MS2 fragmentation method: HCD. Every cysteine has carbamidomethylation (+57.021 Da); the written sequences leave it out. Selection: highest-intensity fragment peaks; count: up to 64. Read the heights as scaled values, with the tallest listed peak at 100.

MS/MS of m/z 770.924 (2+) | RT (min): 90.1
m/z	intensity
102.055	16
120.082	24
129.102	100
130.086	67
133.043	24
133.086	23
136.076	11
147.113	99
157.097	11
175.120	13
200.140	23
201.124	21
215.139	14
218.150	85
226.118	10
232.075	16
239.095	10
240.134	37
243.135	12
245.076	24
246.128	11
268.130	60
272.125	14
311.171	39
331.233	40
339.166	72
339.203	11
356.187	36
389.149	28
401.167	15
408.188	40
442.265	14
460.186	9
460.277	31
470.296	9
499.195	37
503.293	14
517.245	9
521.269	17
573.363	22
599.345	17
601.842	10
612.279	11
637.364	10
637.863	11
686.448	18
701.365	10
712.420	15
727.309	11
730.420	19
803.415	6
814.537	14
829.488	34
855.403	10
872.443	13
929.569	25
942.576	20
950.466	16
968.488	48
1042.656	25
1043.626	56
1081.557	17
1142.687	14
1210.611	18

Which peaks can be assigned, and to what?
y1 +K = 147.113, y2 +A = 218.150, y3 +L = 331.233, y4 +E = 460.277, y5 +I = 573.363, y6 +L = 686.448, y7 +K = 814.537, y8 +D = 929.569, y9 +L = 1042.656, y10^2 +C = 601.842, y11^2 +A = 637.364, b3 +(pyro)-QGV = 268.130, b4 +A = 339.166, b5 +C = 499.195, b6 +L = 612.279, b7 +D = 727.309, b8 +K = 855.403, b9 +L = 968.488, b10 +I = 1081.557, b11 +E = 1210.611, y1-H2O = 129.102, y1-NH3 = 130.086, y2-H2O = 200.140, y2-NH3 = 201.124, y4-H2O = 442.265, b9-H2O = 950.466, a3 = 240.134, a4 = 311.171, internal GV = 157.097, internal IE-CO = 215.139, internal AC = 232.075, internal IE = 243.135, internal CLD = 389.149, internal ACLD = 460.186, internal LDKL = 470.296, internal CLDK = 517.245, imm. E = 102.055, imm. C(cam) = 133.043, y11^2 iso1 = 637.863

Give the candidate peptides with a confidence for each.
(pyro)-QGVACLDKLIELAK [very strong, 99%]

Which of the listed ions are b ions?
b3, b4, b5, b6, b7, b8, b9, b10 and b11.

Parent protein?
Myeloid cell nuclear differentiation antigen (MNDA, P41218), residues 57 to 70.